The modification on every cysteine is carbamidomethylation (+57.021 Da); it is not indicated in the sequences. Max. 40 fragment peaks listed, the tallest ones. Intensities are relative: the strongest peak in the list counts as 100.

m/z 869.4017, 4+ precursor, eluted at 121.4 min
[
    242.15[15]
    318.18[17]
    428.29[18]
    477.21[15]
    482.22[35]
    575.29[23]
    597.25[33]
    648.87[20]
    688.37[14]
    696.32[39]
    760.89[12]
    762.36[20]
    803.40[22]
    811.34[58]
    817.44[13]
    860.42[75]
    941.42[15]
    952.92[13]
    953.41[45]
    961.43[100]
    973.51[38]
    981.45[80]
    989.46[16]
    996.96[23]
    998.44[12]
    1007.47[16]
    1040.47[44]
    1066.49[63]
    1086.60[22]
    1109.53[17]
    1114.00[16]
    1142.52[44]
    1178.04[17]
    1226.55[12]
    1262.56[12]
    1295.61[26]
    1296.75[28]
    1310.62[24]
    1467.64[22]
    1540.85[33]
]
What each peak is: y3 = 482.22; y4 = 597.25; y5 = 696.32; y6 = 811.34; y8 = 981.45; y10 = 1295.61; y12 = 1467.64; y16++ = 961.43; y17++ = 996.96; y18++ = 1040.47; y19++ = 1114.00; y20++ = 1142.52; y21++ = 1178.04; b3 = 318.18; b7 = 762.36; b10 = 1007.47; y16-NH3++ = 952.92; b10-H2O = 989.46; LQ internal = 242.15
Candidate peptides:
- GFLQCGVSTGLAGFSAPNDKGDWQGLDVDFCR (confidence 0.99)
Mods: only the fixed ones
Chemical formula: C151H224N42O49S2
Monoisotopic mass: 3473.5769 Da
Intensity explained: 54%
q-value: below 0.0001

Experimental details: The protein sample was treated with trypsin for digestion. MS/MS acquired on Q Exactive.